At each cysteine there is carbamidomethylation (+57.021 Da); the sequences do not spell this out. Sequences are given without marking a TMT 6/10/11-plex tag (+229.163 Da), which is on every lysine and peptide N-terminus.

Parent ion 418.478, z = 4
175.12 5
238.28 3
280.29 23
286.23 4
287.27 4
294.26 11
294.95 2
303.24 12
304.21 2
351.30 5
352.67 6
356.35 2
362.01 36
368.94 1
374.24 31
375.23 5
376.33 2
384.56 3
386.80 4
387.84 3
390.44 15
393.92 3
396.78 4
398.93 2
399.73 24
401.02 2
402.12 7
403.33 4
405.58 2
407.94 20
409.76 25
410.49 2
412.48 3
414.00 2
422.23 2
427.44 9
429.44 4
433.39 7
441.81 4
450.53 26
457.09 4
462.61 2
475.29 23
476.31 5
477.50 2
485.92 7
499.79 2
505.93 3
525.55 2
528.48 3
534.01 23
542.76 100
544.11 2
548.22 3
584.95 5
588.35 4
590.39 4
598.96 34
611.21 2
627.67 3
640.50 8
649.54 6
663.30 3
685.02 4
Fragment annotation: 175.12 is y1 +R, 303.24 is y2 +Q, 374.24 is y3 +A, 475.29 is y4 +T, 588.35 is y5 +L, 407.94 is y7^2 +PE, 485.92 is y8^2 +R, 287.27 is b1 +G, 294.26 is b3^2 +YH, 362.01 is b7^3, 598.96 is b8^2 +L, 640.50 is b9-H2O^2, 534.01 is y9-H2O^2 or b7-NH3^2, 542.76 is y9^2 or b7^2, 375.23 is y3 M+1, 476.31 is y4 M+1
ID: GYHNRPELTAQR 99%
Modifications: only the fixed ones
Intensity explained: 56%
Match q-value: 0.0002

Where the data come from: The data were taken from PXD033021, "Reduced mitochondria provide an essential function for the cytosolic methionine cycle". The biological source of the sample is Paratrimastix pyriformis. Sample conditions: material: cells; tmt channels: differential centrifugation subcellular fractions (LOPIT). Enzymatic digestion was performed using trypsin. Mass spectrometer Orbitrap Fusion, fragmentation CID. Fragment m/z values are accurate only to about 0.5.